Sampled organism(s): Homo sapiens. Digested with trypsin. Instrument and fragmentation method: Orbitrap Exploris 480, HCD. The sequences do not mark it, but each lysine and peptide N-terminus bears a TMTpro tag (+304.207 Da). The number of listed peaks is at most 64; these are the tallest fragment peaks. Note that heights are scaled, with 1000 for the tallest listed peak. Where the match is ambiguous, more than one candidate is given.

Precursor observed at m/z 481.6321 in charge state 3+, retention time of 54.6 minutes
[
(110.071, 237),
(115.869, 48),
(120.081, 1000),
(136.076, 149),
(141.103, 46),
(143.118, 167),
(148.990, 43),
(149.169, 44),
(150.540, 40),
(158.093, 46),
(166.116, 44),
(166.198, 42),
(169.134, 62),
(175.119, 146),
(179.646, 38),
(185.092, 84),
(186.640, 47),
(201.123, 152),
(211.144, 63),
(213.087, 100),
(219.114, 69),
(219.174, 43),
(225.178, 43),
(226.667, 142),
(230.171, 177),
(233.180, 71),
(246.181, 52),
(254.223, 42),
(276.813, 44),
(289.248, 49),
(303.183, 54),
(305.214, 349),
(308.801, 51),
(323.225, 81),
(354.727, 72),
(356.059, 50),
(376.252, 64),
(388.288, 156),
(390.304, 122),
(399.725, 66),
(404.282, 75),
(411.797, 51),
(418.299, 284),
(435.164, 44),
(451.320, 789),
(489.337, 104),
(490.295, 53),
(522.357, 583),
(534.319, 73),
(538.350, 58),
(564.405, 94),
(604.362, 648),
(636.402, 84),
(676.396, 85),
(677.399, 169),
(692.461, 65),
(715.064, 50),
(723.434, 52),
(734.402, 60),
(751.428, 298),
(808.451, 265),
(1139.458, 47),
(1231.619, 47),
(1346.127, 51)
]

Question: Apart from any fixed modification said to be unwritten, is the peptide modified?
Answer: No modifications to list.

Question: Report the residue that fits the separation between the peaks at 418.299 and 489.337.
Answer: The step is 71.038; alanine (A) has residue mass 71.037 and matches it.

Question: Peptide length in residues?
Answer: The peptide has 8 residues.

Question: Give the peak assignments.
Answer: 451.320 = y1, 522.357 = y2, 692.461 = y4, 418.299 = b1, 489.337 = b2, 604.362 = b3, 751.428 = b4, 808.451 = b5, 390.304 = a1, 723.434 = a4, 120.081 = immonium F, 305.214 = intact tag

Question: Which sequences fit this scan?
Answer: LADFGLAK (85%); IADFGLAK (10%)
The I/L forms fit the peaks equally well.

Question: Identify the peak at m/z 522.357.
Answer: m/z 522.357 corresponds to y2, i.e. the last 2 residues (AK), charge 1+.

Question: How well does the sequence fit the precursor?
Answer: The theoretical m/z is 481.6336, which gives an error of -3.1 ppm.